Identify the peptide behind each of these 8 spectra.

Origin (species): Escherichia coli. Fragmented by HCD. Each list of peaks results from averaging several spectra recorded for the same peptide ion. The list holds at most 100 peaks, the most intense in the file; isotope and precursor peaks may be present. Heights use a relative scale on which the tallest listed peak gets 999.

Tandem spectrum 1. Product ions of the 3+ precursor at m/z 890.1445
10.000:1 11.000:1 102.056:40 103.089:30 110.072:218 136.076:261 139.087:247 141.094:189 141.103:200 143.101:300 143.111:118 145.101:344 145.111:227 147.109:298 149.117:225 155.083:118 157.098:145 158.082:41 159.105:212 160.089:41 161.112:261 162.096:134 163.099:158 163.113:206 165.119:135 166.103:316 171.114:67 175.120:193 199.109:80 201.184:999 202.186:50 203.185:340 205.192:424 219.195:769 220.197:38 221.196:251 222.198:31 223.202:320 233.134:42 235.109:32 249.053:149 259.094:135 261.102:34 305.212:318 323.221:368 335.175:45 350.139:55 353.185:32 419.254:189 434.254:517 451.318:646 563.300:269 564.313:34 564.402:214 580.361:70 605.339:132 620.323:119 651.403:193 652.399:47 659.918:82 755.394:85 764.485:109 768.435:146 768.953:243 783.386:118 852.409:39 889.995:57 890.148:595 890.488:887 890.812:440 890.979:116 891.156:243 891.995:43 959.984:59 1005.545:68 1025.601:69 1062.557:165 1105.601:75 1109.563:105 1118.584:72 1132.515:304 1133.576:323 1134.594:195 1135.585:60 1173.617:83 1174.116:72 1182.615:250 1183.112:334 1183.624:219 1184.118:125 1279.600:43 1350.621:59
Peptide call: [iTRAQ8plex]-NWLTADGAPGPTGTGGFIAEK[iTRAQ8plex], 0.90
Protein match: Glutathionyl-hydroquinone reductase YqjG (yqjG, P42620); Residues the ladder does not order: L3-D6, P9-T14, G15-F17
Assigned peaks:
451.318	y1
580.361	y2
651.403	y3
764.485	y4
1025.601	y7
768.435	y13++
419.254	b1
605.339	b2
1005.545	b6
1062.557	b7
1133.576	b8
1105.601	a8
890.148	prec+++
102.056	imm(E)
305.212	tag ion
652.399	y3 isotope
890.488	prec+++ isotope
890.812	prec+++ 2nd isotope
891.156	prec+++ 3rd isotope
1134.594	b8 isotope
1135.585	b8 2nd isotope

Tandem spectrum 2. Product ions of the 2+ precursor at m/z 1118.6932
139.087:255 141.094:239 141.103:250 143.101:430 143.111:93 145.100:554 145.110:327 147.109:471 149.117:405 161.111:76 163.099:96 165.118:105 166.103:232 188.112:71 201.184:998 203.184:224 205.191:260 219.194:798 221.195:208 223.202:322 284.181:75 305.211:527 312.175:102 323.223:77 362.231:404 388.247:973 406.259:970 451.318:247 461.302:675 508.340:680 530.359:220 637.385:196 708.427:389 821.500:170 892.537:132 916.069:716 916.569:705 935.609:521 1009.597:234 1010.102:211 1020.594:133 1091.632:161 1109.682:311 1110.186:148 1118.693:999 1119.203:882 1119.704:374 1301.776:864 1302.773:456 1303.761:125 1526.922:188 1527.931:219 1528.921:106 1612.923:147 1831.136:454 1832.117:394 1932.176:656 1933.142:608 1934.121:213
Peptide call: [iTRAQ8plex]-TPK[iTRAQ8plex]PIAQALAEGK[iTRAQ8plex], 0.99
Protein match: DNA-binding protein StpA (stpA, P0ACG1); Residues the ladder does not order: P2-K3, P4-I5
Assigned peaks:
451.318	y1
508.340	y2
637.385	y3
708.427	y4
821.500	y5
892.537	y6
1020.594	y7
1091.632	y8
1301.776	y10
1831.136	y12
916.069	y12++
406.259	b1
935.609	b3
1109.682	prec-H2O++
1118.693	prec++
305.211	tag ion
916.569	y12++ isotope
1110.186	prec-H2O++ isotope
1119.203	prec++ isotope
1119.704	prec++ 2nd isotope
1302.773	y10 isotope
1303.761	y10 2nd isotope
1832.117	y12 isotope

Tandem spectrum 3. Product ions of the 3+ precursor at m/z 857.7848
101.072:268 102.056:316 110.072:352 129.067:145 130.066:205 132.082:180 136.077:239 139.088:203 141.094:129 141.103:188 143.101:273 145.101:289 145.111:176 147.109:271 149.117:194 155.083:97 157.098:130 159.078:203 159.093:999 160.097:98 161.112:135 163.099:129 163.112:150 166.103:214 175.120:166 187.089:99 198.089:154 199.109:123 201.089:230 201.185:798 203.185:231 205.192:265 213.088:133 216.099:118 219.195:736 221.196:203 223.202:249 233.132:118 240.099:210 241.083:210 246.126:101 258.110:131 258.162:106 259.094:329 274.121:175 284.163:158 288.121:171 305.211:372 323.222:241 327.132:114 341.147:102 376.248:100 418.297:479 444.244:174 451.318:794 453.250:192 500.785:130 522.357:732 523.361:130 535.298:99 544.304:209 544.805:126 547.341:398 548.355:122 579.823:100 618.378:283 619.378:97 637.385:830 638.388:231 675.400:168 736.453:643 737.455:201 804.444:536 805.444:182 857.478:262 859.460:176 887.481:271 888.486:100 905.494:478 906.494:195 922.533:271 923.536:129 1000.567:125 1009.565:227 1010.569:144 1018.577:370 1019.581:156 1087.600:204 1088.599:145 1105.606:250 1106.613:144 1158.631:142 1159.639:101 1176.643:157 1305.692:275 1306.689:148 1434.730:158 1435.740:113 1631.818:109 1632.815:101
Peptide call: [iTRAQ8plex]-LEAGETLSAEEQSWVDAK[iTRAQ8plex], 0.99
Protein match: Der GTPase-activating protein YihI (yihI, P0A8H6); Residues the ladder does not order: none
Assigned peaks:
451.318	y1
522.357	y2
637.385	y3
736.453	y4
922.533	y5
1009.565	y6
418.297	b1
547.341	b2
618.378	b3
675.400	b4
804.444	b5
905.494	b6
1018.577	b7
1105.606	b8
1176.643	b9
1305.692	b10
1434.730	b11
619.378	y3-H2O
887.481	b6-H2O
1000.567	b7-H2O
1087.600	b8-H2O
1158.631	b9-H2O
1631.818	b13-H2O
129.067	int(AG)
159.078	int(SA)
198.089	int(QS-H2O)
201.089	int(EA)
216.099	int(QS)
240.099	int(EQ-H2O)
241.083	int(EE-H2O)
246.126	int(SW-CO)
258.110	int(EQ)
259.094	int(EE)
274.121	int(SW)
288.121	int(GET)
101.072	imm(Q)
102.056	imm(E)
159.093	imm(W)
305.211	tag ion
160.097	imm(W) isotope
523.361	y2 isotope
638.388	y3 isotope
737.455	y4 isotope
805.444	b5 isotope
888.486	b6-H2O isotope
906.494	b6 isotope
923.536	y5 isotope
1010.569	y6 isotope
1019.581	b7 isotope
1088.599	b8-H2O isotope
1106.613	b8 isotope
1159.639	b9-H2O isotope
1306.689	b10 isotope
1435.740	b11 isotope
1632.815	b13-H2O isotope

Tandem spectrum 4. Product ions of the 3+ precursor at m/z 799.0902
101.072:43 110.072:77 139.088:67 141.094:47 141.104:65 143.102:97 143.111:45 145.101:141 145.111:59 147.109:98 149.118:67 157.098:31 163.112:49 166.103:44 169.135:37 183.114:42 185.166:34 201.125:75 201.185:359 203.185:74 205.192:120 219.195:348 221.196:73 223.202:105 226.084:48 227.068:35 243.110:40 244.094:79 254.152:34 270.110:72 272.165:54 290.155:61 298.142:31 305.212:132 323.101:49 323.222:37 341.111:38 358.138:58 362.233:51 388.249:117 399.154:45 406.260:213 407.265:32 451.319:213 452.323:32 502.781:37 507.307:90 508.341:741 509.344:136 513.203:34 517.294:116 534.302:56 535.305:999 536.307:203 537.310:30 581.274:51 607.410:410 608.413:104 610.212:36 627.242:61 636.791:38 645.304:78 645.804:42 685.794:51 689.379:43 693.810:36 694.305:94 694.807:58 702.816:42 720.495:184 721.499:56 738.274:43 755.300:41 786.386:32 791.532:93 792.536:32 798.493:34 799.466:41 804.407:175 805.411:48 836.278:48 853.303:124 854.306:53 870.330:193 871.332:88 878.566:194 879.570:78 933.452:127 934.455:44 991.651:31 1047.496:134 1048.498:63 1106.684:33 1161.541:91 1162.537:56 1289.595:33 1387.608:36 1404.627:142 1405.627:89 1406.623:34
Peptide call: [iTRAQ8plex]-TEPGDENNQDISALVGK[iTRAQ8plex], 0.99
Protein match: Serine/threonine kinase YeaG (yeaG, P0ACY3); Residues the ladder does not order: P3-G4
Assigned peaks:
451.319	y1
508.341	y2
607.410	y3
720.495	y4
791.532	y5
878.566	y6
991.651	y7
1106.684	y8
406.260	b1
535.305	b2
689.379	b4
804.407	b5
933.452	b6
1047.496	b7
1161.541	b8
1289.595	b9
1404.627	b10
517.294	b2-H2O
1387.608	b10-NH3
507.307	a2
157.098	int(VG)
183.114	int(IS-H2O)
201.125	int(IS)
226.084	int(EN-H2O)
243.110	int(NQ)
244.094	int(EN)
254.152	int(ISA-H2O)
270.110	int(PGD)
272.165	int(ISA)
358.138	int(ENN)
399.154	int(EPGD)
513.203	int(PGDEN)
627.242	int(PGDENN)
101.072	imm(Q)
305.212	tag ion
407.265	b1 isotope
452.323	y1 isotope
509.344	y2 isotope
536.307	b2 isotope
537.310	b2 2nd isotope
608.413	y3 isotope
721.499	y4 isotope
792.536	y5 isotope
805.411	b5 isotope
879.570	y6 isotope
934.455	b6 isotope
1048.498	b7 isotope
1162.537	b8 isotope
1405.627	b10 isotope
1406.623	b10 2nd isotope

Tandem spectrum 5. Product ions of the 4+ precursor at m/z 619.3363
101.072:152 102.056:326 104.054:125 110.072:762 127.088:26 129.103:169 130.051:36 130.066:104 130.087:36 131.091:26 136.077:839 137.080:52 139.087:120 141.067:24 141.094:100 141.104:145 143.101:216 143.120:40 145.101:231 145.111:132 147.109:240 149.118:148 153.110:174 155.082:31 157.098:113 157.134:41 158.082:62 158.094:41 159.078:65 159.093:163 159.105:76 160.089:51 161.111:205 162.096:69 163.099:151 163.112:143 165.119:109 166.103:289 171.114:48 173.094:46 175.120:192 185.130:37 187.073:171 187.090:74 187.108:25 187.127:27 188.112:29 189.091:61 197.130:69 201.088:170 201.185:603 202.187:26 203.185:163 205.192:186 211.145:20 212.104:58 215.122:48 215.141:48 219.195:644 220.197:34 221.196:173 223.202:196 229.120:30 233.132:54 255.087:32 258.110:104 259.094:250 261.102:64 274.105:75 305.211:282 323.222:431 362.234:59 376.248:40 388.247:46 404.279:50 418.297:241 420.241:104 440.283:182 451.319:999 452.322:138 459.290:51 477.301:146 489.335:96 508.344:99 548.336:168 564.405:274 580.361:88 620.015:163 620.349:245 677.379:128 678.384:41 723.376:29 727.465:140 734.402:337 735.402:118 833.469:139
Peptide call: [iTRAQ8plex]-TAAEGVGEAELASDAAYLK[iTRAQ8plex], 0.90
Protein match: Ribonuclease G (rng, P0A9J0); Residues the ladder does not order: T1-A2, G7-A16
Assigned peaks:
451.319	y1
564.405	y2
727.465	y3
477.301	b2
548.336	b3
677.379	b4
734.402	b5
833.469	b6
459.290	b2-H2O
258.110	int(AEG)
274.105	int(ASD)
102.056	imm(E)
136.077	imm(Y)
305.211	tag ion
137.080	imm(Y) isotope
452.322	y1 isotope
678.384	b4 isotope
735.402	b5 isotope

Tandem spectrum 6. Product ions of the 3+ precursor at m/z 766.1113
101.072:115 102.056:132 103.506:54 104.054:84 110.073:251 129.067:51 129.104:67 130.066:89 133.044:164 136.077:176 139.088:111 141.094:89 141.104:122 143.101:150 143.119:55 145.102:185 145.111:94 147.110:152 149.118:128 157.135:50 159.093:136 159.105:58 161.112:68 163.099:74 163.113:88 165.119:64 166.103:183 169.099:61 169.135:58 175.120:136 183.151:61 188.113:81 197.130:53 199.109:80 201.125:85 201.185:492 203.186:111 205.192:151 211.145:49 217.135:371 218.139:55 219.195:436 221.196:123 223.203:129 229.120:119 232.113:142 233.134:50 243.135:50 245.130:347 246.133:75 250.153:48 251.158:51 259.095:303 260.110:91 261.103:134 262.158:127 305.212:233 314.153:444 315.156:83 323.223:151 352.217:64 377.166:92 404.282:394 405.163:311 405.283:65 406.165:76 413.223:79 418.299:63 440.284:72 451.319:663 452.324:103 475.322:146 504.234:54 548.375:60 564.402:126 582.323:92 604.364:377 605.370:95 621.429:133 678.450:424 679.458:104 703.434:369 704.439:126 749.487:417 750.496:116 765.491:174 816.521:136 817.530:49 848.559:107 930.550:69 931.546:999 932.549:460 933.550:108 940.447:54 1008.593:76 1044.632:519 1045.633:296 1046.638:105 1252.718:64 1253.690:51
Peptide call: [iTRAQ8plex]-VAEVIDIPFC[Carbamidomethyl]VAGGIK[iTRAQ8plex], 0.99
Protein match: Imidazole glycerol phosphate synthase subunit HisF (hisF, P60664); Residues the ladder does not order: P8-F9
Assigned peaks:
451.319	y1
564.402	y2
621.429	y3
678.450	y4
749.487	y5
848.559	y6
1008.593	y7
1252.718	y9
404.282	b1
475.322	b2
604.364	b3
703.434	b4
816.521	b5
931.546	b6
1044.632	b7
405.163	int(PFC[Carbamidomethyl])
504.234	int(PFC[Carbamidomethyl]V)
102.056	imm(E)
133.044	imm(C(cam))
305.212	tag ion
405.283	b1 isotope
406.165	int(PFC[Carbamidomethyl]) isotope
452.324	y1 isotope
605.370	b3 isotope
679.458	y4 isotope
704.439	b4 isotope
750.496	y5 isotope
817.530	b5 isotope
932.549	b6 isotope
933.550	b6 2nd isotope
1045.633	b7 isotope
1046.638	b7 2nd isotope

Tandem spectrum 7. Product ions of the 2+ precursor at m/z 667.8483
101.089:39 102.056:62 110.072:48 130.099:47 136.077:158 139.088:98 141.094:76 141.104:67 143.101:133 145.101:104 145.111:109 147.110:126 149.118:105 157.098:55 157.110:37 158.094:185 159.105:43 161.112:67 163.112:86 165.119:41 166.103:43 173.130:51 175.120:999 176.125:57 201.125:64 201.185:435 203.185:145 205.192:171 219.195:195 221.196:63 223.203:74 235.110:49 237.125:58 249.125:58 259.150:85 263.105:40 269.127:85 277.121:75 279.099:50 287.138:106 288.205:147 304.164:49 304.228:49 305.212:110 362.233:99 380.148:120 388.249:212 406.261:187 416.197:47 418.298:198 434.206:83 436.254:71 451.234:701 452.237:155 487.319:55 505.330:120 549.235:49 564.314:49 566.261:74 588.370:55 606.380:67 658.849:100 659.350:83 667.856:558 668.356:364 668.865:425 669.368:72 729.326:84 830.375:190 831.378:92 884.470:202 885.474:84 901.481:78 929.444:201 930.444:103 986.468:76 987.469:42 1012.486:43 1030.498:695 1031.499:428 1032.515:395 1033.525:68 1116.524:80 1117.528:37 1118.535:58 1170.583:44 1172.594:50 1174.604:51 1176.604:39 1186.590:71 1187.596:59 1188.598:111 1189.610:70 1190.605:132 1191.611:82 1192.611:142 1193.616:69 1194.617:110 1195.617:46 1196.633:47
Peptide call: [iTRAQ8plex]-TVTYDFER, 0.99
Protein match: Isocitrate dehydrogenase [NADP] (icd, P08200); Residues the ladder does not order: none
Assigned peaks:
175.120	y1
304.164	y2
451.234	y3
566.261	y4
729.326	y5
830.375	y6
929.444	y7
406.261	b1
505.330	b2
606.380	b3
884.470	b5
157.110	y1-H2O
158.094	y1-NH3
287.138	y2-NH3
434.206	y3-NH3
549.235	y4-NH3
487.319	b2-H2O
588.370	b3-H2O
658.849	prec-H2O++
667.856	prec++
380.148	int(TYD)
102.056	imm(E)
136.077	imm(Y)
305.212	tag ion
176.125	y1 isotope
452.237	y3 isotope
659.350	prec-H2O++ isotope
668.356	prec++ isotope
668.865	prec++ 2nd isotope
669.368	prec++ 3rd isotope
831.378	y6 isotope
885.474	b5 isotope
930.444	y7 isotope

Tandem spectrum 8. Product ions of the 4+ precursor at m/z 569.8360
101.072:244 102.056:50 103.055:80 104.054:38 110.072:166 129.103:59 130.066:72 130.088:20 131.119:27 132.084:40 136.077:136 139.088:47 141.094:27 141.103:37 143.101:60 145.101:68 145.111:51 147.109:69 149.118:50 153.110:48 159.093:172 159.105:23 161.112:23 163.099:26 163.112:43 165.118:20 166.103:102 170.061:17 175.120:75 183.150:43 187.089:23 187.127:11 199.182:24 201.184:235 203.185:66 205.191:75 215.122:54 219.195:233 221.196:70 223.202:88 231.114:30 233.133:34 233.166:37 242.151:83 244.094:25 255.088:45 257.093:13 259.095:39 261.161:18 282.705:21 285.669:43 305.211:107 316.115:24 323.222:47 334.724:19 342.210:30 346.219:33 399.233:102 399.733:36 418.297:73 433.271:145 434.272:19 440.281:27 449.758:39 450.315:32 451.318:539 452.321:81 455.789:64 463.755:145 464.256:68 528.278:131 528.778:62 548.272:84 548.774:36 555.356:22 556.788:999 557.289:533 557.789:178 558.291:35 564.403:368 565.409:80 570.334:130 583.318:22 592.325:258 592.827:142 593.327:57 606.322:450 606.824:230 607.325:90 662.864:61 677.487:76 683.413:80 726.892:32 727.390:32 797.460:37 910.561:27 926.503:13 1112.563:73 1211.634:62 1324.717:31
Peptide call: [iTRAQ8plex]-QHLNEEGVIQFLLK[iTRAQ8plex], 0.99
Protein match: Esterase YbfF (ybfF, P75736); Residues the ladder does not order: none
Assigned peaks:
451.318	y1
564.403	y2
282.705	y2++
677.487	y3
433.271	b1
285.669	b2++
683.413	b3
342.210	b3++
797.460	b4
399.233	b4++
926.503	b5
463.755	b5++
528.278	b6++
1112.563	b7
556.788	b7++
1211.634	b8
606.322	b8++
1324.717	b9
662.864	b9++
726.892	b10++
548.272	b7-NH3++
233.166	int(FL-CO)
242.151	int(IQ)
244.094	int(NE)
259.095	int(EE)
261.161	int(FL)
316.115	int(EEG)
101.072	imm(Q)
102.056	imm(E)
110.072	imm(H)
305.211	tag ion
399.733	b4++ isotope
434.272	b1 isotope
452.321	y1 isotope
464.256	b5++ isotope
528.778	b6++ isotope
548.774	b7-NH3++ isotope
557.289	b7++ isotope
557.789	b7++ 2nd isotope
558.291	b7++ 3rd isotope
565.409	y2 isotope
606.824	b8++ isotope
607.325	b8++ 2nd isotope
727.390	b10++ isotope